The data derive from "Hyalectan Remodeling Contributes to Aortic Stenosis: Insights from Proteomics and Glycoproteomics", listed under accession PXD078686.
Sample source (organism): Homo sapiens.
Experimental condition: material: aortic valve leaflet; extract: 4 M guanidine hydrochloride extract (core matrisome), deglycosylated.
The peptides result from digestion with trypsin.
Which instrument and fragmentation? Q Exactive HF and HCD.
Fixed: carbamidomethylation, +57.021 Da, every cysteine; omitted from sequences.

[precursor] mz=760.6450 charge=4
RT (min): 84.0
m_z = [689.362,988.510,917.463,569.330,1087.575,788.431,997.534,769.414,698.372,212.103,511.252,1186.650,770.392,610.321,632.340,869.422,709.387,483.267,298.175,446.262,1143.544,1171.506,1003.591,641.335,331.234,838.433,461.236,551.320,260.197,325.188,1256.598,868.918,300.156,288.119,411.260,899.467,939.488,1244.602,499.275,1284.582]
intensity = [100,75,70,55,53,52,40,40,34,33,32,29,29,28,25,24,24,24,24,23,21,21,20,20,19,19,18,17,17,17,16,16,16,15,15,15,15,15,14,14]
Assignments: y6 = 689.362; y9 = 988.510; b6 = 569.330; y10 = 1087.575; y7 = 788.431; b8 = 769.414; b7 = 698.372; internal PN = 212.103; internal PNLGE = 511.252; y11 = 1186.650; internal PNLGEV = 610.321; y5 = 632.340; b3 = 298.175; y4 = 446.262; b12 = 1143.544; y3 = 331.234; b9-H2O = 838.433; b6-H2O = 551.320; y2 = 260.197; internal PNL = 325.188; internal LGE = 300.156; internal SAE = 288.119; b4 = 411.260; y8-H2O = 899.467; b13 = 1244.602
Possible sequences:
  TPVLSAEASTGETPNLGEVVVAEVGWDALK: secure, 99%
PTMs: none; Calculated mass: 3038.5448 Da; Precursor mass error: +2.0 ppm; Cleavages seen: 16 of 29; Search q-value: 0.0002; Taxon: Homo sapiens; Precursor neutral mass: 3038.551 Da; Residues whose order the peaks leave open: T1-V3, S5-A6, S9-E12, P14-V19, A22-E23, L29-K30